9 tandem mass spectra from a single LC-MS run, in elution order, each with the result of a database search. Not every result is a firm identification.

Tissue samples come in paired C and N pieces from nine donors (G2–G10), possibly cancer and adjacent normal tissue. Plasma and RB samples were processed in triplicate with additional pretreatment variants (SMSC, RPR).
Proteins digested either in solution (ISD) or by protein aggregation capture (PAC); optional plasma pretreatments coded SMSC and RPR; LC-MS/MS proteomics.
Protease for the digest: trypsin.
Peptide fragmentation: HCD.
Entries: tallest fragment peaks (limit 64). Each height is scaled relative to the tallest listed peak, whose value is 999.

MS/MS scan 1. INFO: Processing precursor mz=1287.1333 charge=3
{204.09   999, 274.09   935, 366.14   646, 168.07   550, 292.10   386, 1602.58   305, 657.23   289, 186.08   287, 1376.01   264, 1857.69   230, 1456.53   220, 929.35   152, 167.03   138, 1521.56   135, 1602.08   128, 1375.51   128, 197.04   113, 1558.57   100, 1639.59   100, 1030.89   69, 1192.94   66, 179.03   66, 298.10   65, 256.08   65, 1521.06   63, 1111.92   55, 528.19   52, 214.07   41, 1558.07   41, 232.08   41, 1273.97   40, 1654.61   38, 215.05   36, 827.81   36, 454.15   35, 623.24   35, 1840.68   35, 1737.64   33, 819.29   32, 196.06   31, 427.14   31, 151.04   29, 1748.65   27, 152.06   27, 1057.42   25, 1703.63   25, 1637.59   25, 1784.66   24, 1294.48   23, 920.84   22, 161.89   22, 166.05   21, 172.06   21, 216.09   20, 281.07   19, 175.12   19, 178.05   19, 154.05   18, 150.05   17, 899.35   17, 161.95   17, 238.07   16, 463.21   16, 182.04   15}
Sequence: C[Carbamidomethyl]HEGN[Glycan:HexNAc4Hex5NeuAc2]GTFEC[Carbamidomethyl]GAC[Carbamidomethyl]R (strong, 90%)
Calculated mass: 3858.3807 Da
Ions assigned:
{204.09   999 oxonium HexNAc, 274.09   935 oxonium NeuAc-H2O, 366.14   646 oxonium HexHexNAc, 168.07   550 oxonium HexNAc-2H2O, 292.10   386 oxonium NeuAc, 1602.58   305 ?, 657.23   289 oxonium HexHexNAcNeuAc, 186.08   287 oxonium HexNAc-H2O, 1376.01   264 ?, 1857.69   230 Y1, 1456.53   220 ?, 929.35   152 Y1++, 167.03   138 ?, 1521.56   135 ?, 1602.08   128 ?, 1375.51   128 ?, 197.04   113 ?, 1558.57   100 ?, 1639.59   100 ?, 1030.89   69 Y2++, 1192.94   66 Y4++, 179.03   66 ?, 298.10   65 b2, 256.08   65 ?, 1521.06   63 ?, 1111.92   55 Y3++, 528.19   52 oxonium Hex2HexNAc, 214.07   41 b3++, 1558.07   41 ?, 232.08   41 ?, 1273.97   40 Y5++, 1654.61   38 Y0, 215.05   36 ?, 827.81   36 Y0++, 454.15   35 ?, 623.24   35 y5, 1840.68   35 ?, 1737.64   33 ?, 819.29   32 ?, 196.06   31 ?, 427.14   31 b3, 151.04   29 ?, 1748.65   27 ?, 152.06   27 ?, 1057.42   25 y9, 1703.63   25 ?, 1637.59   25 ?, 1784.66   24 ?, 1294.48   23 ?, 920.84   22 ?, 161.89   22 ?, 166.05   21 ?, 172.06   21 ?, 216.09   20 ?, 281.07   19 ?, 175.12   19 y1, 178.05   19 ?, 154.05   18 ?, 150.05   17 ?, 899.35   17 y7, 161.95   17 ?, 238.07   16 ?, 463.21   16 y4, 182.04   15 ?}

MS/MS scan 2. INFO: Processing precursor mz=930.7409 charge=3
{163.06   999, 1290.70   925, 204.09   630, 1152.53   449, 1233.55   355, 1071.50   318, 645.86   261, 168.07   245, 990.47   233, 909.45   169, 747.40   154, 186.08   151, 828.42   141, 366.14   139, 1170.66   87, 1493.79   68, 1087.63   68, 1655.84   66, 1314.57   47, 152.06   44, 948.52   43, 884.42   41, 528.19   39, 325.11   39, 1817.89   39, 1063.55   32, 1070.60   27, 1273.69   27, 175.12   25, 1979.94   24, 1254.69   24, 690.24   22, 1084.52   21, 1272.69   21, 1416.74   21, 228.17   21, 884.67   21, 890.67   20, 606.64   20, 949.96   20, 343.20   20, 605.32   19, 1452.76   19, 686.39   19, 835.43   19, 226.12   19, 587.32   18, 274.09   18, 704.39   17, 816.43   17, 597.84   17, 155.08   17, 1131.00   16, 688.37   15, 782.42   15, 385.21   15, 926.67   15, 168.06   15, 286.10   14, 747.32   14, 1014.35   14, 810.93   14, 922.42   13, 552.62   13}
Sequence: VKDLMVINR plus an N-glycan near 1703 Da; its composition is open (strong, 90%)
Ions assigned:
{163.06   999 ?, 1290.70   925 Y1, 204.09   630 oxonium HexNAc, 1152.53   449 ?, 1233.55   355 ?, 1071.50   318 ?, 645.86   261 Y1++, 168.07   245 oxonium HexNAc-2H2O, 990.47   233 Y5++, 909.45   169 Y4++, 747.40   154 Y2++, 186.08   151 oxonium HexNAc-H2O, 828.42   141 Y3++, 366.14   139 oxonium HexHexNAc, 1170.66   87 ?, 1493.79   68 Y2, 1087.63   68 Y0, 1655.84   66 Y3, 1314.57   47 ?, 152.06   44 ?, 948.52   43 ?, 884.42   41 ?, 528.19   39 oxonium Hex2HexNAc, 325.11   39 ?, 1817.89   39 Y4, 1063.55   32 ?, 1070.60   27 ?, 1273.69   27 ?, 175.12   25 y1, 1979.94   24 Y5, 1254.69   24 ?, 690.24   22 ?, 1084.52   21 ?, 1272.69   21 ?, 1416.74   21 ?, 228.17   21 b2, 884.67   21 ?, 890.67   20 ?, 606.64   20 Y4+++, 949.96   20 ?, 343.20   20 b3, 605.32   19 ?, 1452.76   19 ?, 686.39   19 b6, 835.43   19 ?, 226.12   19 ?, 587.32   18 b5, 274.09   18 ?, 704.39   17 ?, 816.43   17 ?, 597.84   17 ?, 155.08   17 ?, 1131.00   16 ?, 688.37   15 ?, 782.42   15 ?, 385.21   15 ?, 926.67   15 ?, 168.06   15 ?, 286.10   14 ?, 747.32   14 ?, 1014.35   14 ?, 810.93   14 ?, 922.42   13 ?, 552.62   13 Y3+++}

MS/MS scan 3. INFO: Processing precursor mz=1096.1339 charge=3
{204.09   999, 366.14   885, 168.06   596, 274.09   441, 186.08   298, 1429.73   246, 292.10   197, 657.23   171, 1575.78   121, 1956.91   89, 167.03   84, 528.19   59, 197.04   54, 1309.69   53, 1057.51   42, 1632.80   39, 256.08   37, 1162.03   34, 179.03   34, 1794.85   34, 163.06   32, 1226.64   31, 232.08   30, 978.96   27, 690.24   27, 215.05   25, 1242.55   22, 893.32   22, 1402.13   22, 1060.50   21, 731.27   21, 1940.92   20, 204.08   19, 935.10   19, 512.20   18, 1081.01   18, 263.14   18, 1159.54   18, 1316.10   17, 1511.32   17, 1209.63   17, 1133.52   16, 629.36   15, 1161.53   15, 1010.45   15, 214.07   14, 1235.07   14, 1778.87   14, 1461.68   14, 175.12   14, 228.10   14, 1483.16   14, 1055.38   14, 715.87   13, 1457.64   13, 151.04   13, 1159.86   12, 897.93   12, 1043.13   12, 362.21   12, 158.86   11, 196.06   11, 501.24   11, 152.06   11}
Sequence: VYVYALN[Glycan:HexNAc4Hex5Fuc1NeuAc1]QTR (strong, 90%)
Calculated mass: 3285.3805 Da
Ions assigned:
{204.09   999 oxonium HexNAc, 366.14   885 oxonium HexHexNAc, 168.06   596 oxonium HexNAc-2H2O, 274.09   441 oxonium NeuAc-H2O, 186.08   298 oxonium HexNAc-H2O, 1429.73   246 Y1, 292.10   197 oxonium NeuAc, 657.23   171 oxonium HexHexNAcNeuAc, 1575.78   121 Y1+Fuc, 1956.91   89 Y4, 167.03   84 ?, 528.19   59 oxonium Hex2HexNAc, 197.04   54 ?, 1309.69   53 ?, 1057.51   42 ?, 1632.80   39 Y2, 256.08   37 ?, 1162.03   34 ?, 179.03   34 ?, 1794.85   34 Y3, 163.06   32 ?, 1226.64   31 Y0, 232.08   30 ?, 978.96   27 Y4++, 690.24   27 ?, 215.05   25 ?, 1242.55   22 ?, 893.32   22 ?, 1402.13   22 ?, 1060.50   21 ?, 731.27   21 ?, 1940.92   20 ?, 204.08   19 ?, 935.10   19 ?, 512.20   18 oxonium HexHexNAcFuc, 1081.01   18 ?, 263.14   18 b2, 1159.54   18 ?, 1316.10   17 ?, 1511.32   17 ?, 1209.63   17 ?, 1133.52   16 ?, 629.36   15 ?, 1161.53   15 ?, 1010.45   15 ?, 214.07   14 ?, 1235.07   14 ?, 1778.87   14 Y2+Fuc, 1461.68   14 ?, 175.12   14 y1, 228.10   14 ?, 1483.16   14 ?, 1055.38   14 ?, 715.87   13 ?, 1457.64   13 ?, 151.04   13 ?, 1159.86   12 ?, 897.93   12 Y3++, 1043.13   12 ?, 362.21   12 b3, 158.86   11 ?, 196.06   11 ?, 501.24   11 y4-NH3, 152.06   11 ?}

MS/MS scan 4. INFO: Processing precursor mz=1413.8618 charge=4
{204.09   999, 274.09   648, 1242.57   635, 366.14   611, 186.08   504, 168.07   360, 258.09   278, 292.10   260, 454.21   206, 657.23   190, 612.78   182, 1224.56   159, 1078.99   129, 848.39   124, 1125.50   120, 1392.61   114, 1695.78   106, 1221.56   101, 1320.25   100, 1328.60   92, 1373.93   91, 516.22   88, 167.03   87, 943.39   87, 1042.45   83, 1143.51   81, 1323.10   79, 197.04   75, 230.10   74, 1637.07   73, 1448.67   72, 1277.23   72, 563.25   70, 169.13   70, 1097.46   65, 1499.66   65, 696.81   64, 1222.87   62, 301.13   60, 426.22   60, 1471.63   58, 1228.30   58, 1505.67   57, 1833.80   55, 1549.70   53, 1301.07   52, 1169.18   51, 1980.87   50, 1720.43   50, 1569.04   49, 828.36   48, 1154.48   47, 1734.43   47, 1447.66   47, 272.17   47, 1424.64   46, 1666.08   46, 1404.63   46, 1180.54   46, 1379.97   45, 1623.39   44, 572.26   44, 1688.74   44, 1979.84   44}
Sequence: none found

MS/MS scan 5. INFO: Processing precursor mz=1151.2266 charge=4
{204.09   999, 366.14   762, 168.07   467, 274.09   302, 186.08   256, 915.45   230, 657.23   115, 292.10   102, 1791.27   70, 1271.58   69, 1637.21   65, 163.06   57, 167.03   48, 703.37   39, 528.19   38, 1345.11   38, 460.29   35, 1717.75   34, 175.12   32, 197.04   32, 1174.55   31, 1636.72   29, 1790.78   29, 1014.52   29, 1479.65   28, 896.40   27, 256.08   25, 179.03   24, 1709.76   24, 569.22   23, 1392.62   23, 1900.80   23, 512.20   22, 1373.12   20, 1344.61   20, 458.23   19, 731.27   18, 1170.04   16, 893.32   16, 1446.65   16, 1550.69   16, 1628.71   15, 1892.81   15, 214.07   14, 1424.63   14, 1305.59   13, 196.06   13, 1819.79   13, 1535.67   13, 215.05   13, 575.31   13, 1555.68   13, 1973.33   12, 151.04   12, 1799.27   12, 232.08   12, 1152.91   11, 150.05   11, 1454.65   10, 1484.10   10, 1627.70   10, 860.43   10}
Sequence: GLTFQQN[Glycan:HexNAc5Hex5Fuc1NeuAc1]ASSMC[Carbamidomethyl]VPDQDTAIR (strong, 90%)
Calculated mass: 4600.8825 Da
Ions assigned:
{204.09   999 oxonium HexNAc, 366.14   762 oxonium HexHexNAc, 168.07   467 oxonium HexNAc-2H2O, 274.09   302 oxonium NeuAc-H2O, 186.08   256 oxonium HexNAc-H2O, 915.45   230 y8, 657.23   115 oxonium HexHexNAcNeuAc, 292.10   102 oxonium NeuAc, 1791.27   70 ?, 1271.58   69 Y1++, 1637.21   65 ?, 163.06   57 ?, 167.03   48 ?, 703.37   39 y6, 528.19   38 oxonium Hex2HexNAc, 1345.11   38 Y1+Fuc++ M+1, 460.29   35 y4, 1717.75   34 ?, 175.12   32 y1, 197.04   32 ?, 1174.55   31 y10, 1636.72   29 ?, 1790.78   29 ?, 1014.52   29 y9, 1479.65   28 y13, 896.40   27 ?, 256.08   25 ?, 179.03   24 ?, 1709.76   24 ?, 569.22   23 ?, 1392.62   23 y12, 1900.80   23 ?, 512.20   22 oxonium HexHexNAcFuc, 1373.12   20 Y2++, 1344.61   20 Y1+Fuc++, 458.23   19 y8++, 731.27   18 ?, 1170.04   16 Y0++, 893.32   16 ?, 1446.65   16 ?, 1550.69   16 y14, 1628.71   15 ?, 1892.81   15 ?, 214.07   14 ?, 1424.63   14 b13, 1305.59   13 y11, 196.06   13 ?, 1819.79   13 ?, 1535.67   13 ?, 215.05   13 ?, 575.31   13 y5, 1555.68   13 ?, 1973.33   12 ?, 151.04   12 ?, 1799.27   12 ?, 232.08   12 ?, 1152.91   11 ?, 150.05   11 ?, 1454.65   10 ?, 1484.10   10 ?, 1627.70   10 ?, 860.43   10 b8}

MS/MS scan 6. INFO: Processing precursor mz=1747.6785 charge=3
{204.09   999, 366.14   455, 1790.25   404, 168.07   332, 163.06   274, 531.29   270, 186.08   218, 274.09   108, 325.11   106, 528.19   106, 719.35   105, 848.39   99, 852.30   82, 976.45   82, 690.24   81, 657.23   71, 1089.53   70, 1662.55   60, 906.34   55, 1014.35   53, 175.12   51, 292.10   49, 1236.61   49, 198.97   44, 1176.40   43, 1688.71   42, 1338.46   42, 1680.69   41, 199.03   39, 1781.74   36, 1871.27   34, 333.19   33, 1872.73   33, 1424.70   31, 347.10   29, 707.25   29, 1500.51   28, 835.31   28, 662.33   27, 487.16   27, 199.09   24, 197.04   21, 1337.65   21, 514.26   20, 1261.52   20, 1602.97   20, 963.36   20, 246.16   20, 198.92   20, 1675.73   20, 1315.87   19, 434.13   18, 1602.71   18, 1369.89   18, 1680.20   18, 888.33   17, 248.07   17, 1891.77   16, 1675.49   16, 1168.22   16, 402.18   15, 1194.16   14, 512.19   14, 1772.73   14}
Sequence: SC[Carbamidomethyl]GEC[Carbamidomethyl]IQAGPNC[Carbamidomethyl]GWC[Carbamidomethyl]TNSTFLQEGMPTSAR carrying about 1865 Da of N-glycan of unsettled composition (strong, 90%)
Ions assigned:
{204.09   999 oxonium HexNAc, 366.14   455 oxonium HexHexNAc, 1790.25   404 Y1++, 168.07   332 oxonium HexNAc-2H2O, 163.06   274 ?, 531.29   270 y5, 186.08   218 oxonium HexNAc-H2O, 274.09   108 ?, 325.11   106 ?, 528.19   106 oxonium Hex2HexNAc, 719.35   105 y7, 848.39   99 y8, 852.30   82 ?, 976.45   82 y9, 690.24   81 ?, 657.23   71 ?, 1089.53   70 y10, 1662.55   60 ?, 906.34   55 b8, 1014.35   53 ?, 175.12   51 y1, 292.10   49 ?, 1236.61   49 y11, 198.97   44 ?, 1176.40   43 ?, 1688.71   42 ?, 1338.46   42 ?, 1680.69   41 ?, 199.03   39 ?, 1781.74   36 ?, 1871.27   34 ?, 333.19   33 y3, 1872.73   33 ?, 1424.70   31 ?, 347.10   29 int C[Carbamidomethyl]GE, 707.25   29 b6, 1500.51   28 ?, 835.31   28 b7, 662.33   27 y6, 487.16   27 ?, 199.09   24 ?, 197.04   21 ?, 1337.65   21 y12, 514.26   20 y5-NH3, 1261.52   20 Y2+++, 1602.97   20 ?, 963.36   20 b9, 246.16   20 y2, 198.92   20 ?, 1675.73   20 ?, 1315.87   19 ?, 434.13   18 b4, 1602.71   18 ?, 1369.89   18 ?, 1680.20   18 ?, 888.33   17 b8-H2O, 248.07   17 b2, 1891.77   16 Y2++, 1675.49   16 ?, 1168.22   16 ?, 402.18   15 int C[Carbamidomethyl]IQ, 1194.16   14 ?, 512.19   14 ?, 1772.73   14 ?}

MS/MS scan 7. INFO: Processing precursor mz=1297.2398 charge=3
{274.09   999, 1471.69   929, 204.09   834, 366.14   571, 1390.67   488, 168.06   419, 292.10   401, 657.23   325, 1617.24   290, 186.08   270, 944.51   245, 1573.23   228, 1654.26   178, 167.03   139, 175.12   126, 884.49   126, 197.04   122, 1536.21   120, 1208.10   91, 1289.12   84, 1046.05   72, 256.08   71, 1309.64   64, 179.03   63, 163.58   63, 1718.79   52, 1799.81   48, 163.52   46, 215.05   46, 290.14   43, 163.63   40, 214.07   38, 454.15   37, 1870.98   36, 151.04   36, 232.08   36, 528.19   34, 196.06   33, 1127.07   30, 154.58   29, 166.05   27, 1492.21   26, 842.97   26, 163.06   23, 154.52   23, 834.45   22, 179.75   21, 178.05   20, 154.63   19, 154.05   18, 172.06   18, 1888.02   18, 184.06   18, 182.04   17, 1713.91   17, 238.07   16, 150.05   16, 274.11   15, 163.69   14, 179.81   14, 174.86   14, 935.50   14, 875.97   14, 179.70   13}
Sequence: unknown

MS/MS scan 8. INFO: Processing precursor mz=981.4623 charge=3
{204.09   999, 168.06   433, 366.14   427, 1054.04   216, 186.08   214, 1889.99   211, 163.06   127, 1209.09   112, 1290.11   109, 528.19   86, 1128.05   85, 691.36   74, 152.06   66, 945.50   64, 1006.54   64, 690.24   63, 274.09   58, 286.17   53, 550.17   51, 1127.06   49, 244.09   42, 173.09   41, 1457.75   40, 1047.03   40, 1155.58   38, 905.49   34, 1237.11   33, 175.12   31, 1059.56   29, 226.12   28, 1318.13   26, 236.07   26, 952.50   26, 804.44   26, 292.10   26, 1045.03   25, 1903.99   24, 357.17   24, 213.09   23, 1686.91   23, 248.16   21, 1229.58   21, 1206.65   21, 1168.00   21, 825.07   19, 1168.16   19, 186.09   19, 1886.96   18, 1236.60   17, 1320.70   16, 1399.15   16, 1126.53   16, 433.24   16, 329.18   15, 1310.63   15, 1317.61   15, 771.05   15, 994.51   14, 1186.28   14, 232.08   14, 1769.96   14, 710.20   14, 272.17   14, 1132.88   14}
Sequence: QDILNNSLTTLSQDITK, glycosylated (about 1038 Da of glycan, composition uncertain) (strong, 90%)
Ions assigned:
{204.09   999 oxonium HexNAc, 168.06   433 oxonium HexNAc-2H2O, 366.14   427 oxonium HexHexNAc, 1054.04   216 Y1++, 186.08   214 oxonium HexNAc-H2O, 1889.99   211 ?, 163.06   127 ?, 1209.09   112 ?, 1290.11   109 ?, 528.19   86 oxonium Hex2HexNAc, 1128.05   85 ?, 691.36   74 y6, 152.06   66 ?, 945.50   64 ?, 1006.54   64 y9, 690.24   63 ?, 274.09   58 ?, 286.17   53 ?, 550.17   51 ?, 1127.06   49 Y1+Fuc++, 244.09   42 b2, 173.09   41 ?, 1457.75   40 ?, 1047.03   40 ?, 1155.58   38 Y2++, 905.49   34 y8, 1237.11   33 Y3++ M+1, 175.12   31 ?, 1059.56   29 ?, 226.12   28 ?, 1318.13   26 ?, 236.07   26 ?, 952.50   26 Y0++, 804.44   26 y7, 292.10   26 ?, 1045.03   25 ?, 1903.99   24 Y0, 357.17   24 b3, 213.09   23 ?, 1686.91   23 ?, 248.16   21 y2, 1229.58   21 ?, 1206.65   21 y11, 1168.00   21 ?, 825.07   19 ?, 1168.16   19 ?, 186.09   19 ?, 1886.96   18 ?, 1236.60   17 Y3++, 1320.70   16 y12, 1399.15   16 ?, 1126.53   16 ?, 433.24   16 ?, 329.18   15 a3, 1310.63   15 ?, 1317.61   15 Y4++, 771.05   15 ?, 994.51   14 ?, 1186.28   14 ?, 232.08   14 ?, 1769.96   14 ?, 710.20   14 ?, 272.17   14 ?, 1132.88   14 ?}

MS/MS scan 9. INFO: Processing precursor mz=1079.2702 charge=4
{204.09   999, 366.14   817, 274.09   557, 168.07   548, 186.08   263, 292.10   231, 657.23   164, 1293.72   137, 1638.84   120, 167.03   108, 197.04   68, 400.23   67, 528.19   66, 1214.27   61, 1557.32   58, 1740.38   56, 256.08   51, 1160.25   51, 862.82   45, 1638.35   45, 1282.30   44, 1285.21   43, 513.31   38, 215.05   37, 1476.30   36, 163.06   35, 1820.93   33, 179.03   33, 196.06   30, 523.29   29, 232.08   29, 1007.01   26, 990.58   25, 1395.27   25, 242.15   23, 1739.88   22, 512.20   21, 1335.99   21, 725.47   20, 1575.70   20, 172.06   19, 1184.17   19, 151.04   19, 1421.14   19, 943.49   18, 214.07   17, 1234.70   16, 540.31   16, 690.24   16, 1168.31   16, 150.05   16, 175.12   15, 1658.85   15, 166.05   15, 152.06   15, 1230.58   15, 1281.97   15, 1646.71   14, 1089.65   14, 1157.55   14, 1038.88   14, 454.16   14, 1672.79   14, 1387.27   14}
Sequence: QLINALQINNTAVGHALVLPAGR carrying about 1931 Da of N-glycan of unsettled composition (strong, 90%)
Ions assigned:
{204.09   999 oxonium HexNAc, 366.14   817 oxonium HexHexNAc, 274.09   557 ?, 168.07   548 oxonium HexNAc-2H2O, 186.08   263 oxonium HexNAc-H2O, 292.10   231 ?, 657.23   164 ?, 1293.72   137 Y1++, 1638.84   120 Y5++ M+1, 167.03   108 ?, 197.04   68 ?, 400.23   67 y4, 528.19   66 oxonium Hex2HexNAc, 1214.27   61 ?, 1557.32   58 Y4++, 1740.38   56 ?, 256.08   51 ?, 1160.25   51 ?, 862.82   45 Y1+++, 1638.35   45 Y5++, 1282.30   44 ?, 1285.21   43 ?, 513.31   38 y5, 215.05   37 ?, 1476.30   36 ?, 163.06   35 ?, 1820.93   33 ?, 179.03   33 ?, 196.06   30 ?, 523.29   29 b5-NH3, 232.08   29 ?, 1007.01   26 ?, 990.58   25 y10, 1395.27   25 Y2++, 242.15   23 b2, 1739.88   22 ?, 512.20   21 oxonium HexHexNAcFuc, 1335.99   21 ?, 725.47   20 y7, 1575.70   20 ?, 172.06   19 ?, 1184.17   19 ?, 151.04   19 ?, 1421.14   19 ?, 943.49   18 ?, 214.07   17 ?, 1234.70   16 ?, 540.31   16 b5, 690.24   16 ?, 1168.31   16 ?, 150.05   16 ?, 175.12   15 y1, 1658.85   15 ?, 166.05   15 ?, 152.06   15 ?, 1230.58   15 ?, 1281.97   15 ?, 1646.71   14 ?, 1089.65   14 y11, 1157.55   14 ?, 1038.88   14 ?, 454.16   14 ?, 1672.79   14 ?, 1387.27   14 ?}